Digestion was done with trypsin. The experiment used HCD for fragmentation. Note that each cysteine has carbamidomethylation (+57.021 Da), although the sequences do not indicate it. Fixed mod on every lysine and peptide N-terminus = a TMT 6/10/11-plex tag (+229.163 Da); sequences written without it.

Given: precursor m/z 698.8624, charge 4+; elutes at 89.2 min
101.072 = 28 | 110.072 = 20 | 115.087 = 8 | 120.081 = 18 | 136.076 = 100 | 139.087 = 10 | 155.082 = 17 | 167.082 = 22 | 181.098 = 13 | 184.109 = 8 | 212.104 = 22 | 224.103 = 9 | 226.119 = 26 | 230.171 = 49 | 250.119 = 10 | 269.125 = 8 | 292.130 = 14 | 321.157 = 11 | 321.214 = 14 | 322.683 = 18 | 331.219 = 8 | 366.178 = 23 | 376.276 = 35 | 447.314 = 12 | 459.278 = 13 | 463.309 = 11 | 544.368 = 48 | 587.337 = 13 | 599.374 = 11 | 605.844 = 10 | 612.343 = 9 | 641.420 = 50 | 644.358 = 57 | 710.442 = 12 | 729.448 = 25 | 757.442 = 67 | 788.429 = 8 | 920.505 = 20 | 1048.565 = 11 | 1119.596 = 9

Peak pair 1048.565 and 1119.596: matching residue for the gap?
Difference 71.031, in line with alanine (A) (residue mass 71.037).

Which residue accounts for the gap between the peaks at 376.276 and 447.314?
The gap is 71.038, which matches alanine (A), residue mass 71.037.

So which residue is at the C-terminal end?
Lysine, i.e. K.

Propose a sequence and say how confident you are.
#1 TQQGLYQAPGPNPQFQS[+79.9663]PPAK (prob. 99%)

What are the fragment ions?
101.072 imm. Q; 120.081 imm. F; 136.076 imm. Y; 155.082 int. PG; 184.109 int. PN-CO; 212.104 int. PN; 226.119 int. PQ; 230.171 whole tag; 269.125 int. GPN; 292.130 int. YQ; 321.214 y4^2+; 331.219 b1; 366.178 int. PGPN; 376.276 y1; 447.314 y2; 459.278 b2; 544.368 y3; 587.337 b3; 605.844 y9-H3PO4^2+; 641.420 y4; 644.358 b4; 710.442 y5-H3PO4; 729.448 a5; 757.442 b5; 788.429 y13-H3PO4^2+; 920.505 b6; 1048.565 b7; 1119.596 b8

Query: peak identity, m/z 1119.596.
The m/z 1119.596 peak is b8, meaning the first 8 residues (TQQGLYQA), charge 1+.

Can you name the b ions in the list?
b1, b2, b3, b4, b5, b6, b7 and b8.

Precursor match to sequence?
The theoretical m/z is 698.8598, which gives an error of +3.7 ppm.